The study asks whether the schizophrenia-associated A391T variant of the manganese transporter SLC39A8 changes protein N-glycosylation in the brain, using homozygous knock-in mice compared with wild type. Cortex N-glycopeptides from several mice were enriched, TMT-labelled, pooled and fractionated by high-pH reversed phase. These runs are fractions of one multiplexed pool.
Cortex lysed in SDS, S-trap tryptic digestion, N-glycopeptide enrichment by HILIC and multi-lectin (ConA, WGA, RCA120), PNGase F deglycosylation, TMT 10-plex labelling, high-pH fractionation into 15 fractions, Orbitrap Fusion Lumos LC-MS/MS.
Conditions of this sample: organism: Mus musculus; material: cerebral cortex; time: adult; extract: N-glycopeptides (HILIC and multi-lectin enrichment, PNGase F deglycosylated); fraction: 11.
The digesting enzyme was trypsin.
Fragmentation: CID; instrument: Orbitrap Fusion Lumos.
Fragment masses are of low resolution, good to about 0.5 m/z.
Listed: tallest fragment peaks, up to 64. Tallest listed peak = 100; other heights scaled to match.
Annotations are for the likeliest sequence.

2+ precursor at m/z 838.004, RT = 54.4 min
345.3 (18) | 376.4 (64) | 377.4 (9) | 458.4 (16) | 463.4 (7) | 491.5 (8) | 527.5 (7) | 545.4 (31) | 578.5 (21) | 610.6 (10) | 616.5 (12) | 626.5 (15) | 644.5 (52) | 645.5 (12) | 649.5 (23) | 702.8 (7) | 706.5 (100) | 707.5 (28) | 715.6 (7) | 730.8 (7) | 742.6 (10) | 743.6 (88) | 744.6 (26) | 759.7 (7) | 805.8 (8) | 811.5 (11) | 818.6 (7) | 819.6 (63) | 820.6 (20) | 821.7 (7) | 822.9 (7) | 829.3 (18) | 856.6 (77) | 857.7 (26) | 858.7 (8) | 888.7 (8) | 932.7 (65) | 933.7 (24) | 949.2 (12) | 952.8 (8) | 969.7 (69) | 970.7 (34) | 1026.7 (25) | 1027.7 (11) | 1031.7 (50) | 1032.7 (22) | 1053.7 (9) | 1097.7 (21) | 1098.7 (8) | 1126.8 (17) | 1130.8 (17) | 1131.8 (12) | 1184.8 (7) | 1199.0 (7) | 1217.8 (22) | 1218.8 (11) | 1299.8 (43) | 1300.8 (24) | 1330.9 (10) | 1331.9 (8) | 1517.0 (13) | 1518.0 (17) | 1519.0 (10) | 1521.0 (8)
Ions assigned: [(376.4, "y1"), (491.5, "y2"), (578.5, "y3"), (649.5, "y4"), (706.5, "y5"), (819.6, "y6"), (932.7, "y7"), (1031.7, "y8"), (1130.8, "y9"), (1217.8, "y10"), (1330.9, "y11"), (345.3, "b1"), (458.4, "b2"), (545.4, "b3"), (644.5, "b4"), (743.6, "b5"), (856.6, "b6"), (969.7, "b7"), (1026.7, "b8"), (1097.7, "b9"), (1184.8, "b10"), (1299.8, "b11"), (527.5, "b3-H2O"), (626.5, "b4-H2O"), (952.8, "b7-NH3"), (616.5, "a4"), (715.6, "a5"), (829.3, "p-H2O²⁺"), (377.4, "y1 M+1"), (645.5, "b4 M+1"), (707.5, "y5 M+1"), (744.6, "b5 M+1"), (820.6, "y6 M+1"), (857.7, "b6 M+1"), (933.7, "y7 M+1"), (970.7, "b7 M+1"), (1027.7, "b8 M+1"), (1032.7, "y8 M+1"), (1098.7, "b9 M+1"), (1131.8, "y9 M+1"), (1218.8, "y10 M+1"), (1300.8, "b11 M+1"), (1331.9, "y11 M+1")]
Match: [+229.1629]-N[+0.9840]LSVVILGASDK[+229.1629]
Reliability: very high
Modified residues: a TMT 6/10/11-plex tag on the N-terminus, deamidation on N1 and a TMT 6/10/11-plex tag on K12
Formula: C69[13C]8H133N15[15N]2O23
Calculated mass: 1673.9969 Da
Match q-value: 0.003